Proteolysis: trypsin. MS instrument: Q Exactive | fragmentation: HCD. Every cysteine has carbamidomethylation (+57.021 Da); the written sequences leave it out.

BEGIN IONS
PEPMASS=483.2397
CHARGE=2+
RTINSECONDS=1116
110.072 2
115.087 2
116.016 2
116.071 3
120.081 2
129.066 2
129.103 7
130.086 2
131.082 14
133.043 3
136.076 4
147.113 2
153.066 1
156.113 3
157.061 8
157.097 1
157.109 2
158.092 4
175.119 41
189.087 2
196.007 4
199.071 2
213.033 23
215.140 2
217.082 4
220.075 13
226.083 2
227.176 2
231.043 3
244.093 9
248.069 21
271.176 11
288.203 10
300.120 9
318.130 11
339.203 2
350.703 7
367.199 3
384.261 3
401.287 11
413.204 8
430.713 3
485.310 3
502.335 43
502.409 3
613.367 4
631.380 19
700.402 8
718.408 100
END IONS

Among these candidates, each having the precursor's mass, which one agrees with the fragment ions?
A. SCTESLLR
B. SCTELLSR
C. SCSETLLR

Candidate C. Match counts for b and y ions: 5 for A, 3 for B and 7 for C.

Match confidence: confident, 99%
Annotation: y6 at 718.408 | y4 at 502.335 | y1 at 175.119 | b2 at 248.069 | y5 at 631.380 | a2 at 220.075 | y2-NH3 at 271.176 | y3 at 401.287 | SET internal at 318.130 | y2 at 288.203 | SET-H2O internal at 300.120 | y6-H2O at 700.402 | y6-H2O++ at 350.703 | SE internal at 217.082 | y1-NH3 at 158.092 | y5-H2O at 613.367 | y3-NH3 at 384.261 | Imm-C(cam) at 133.043 | y4-NH3 at 485.310 | TL internal at 215.140 | LL internal at 227.176 | SE-H2O internal at 199.071 | SE-CO internal at 189.087 | y1-H2O at 157.109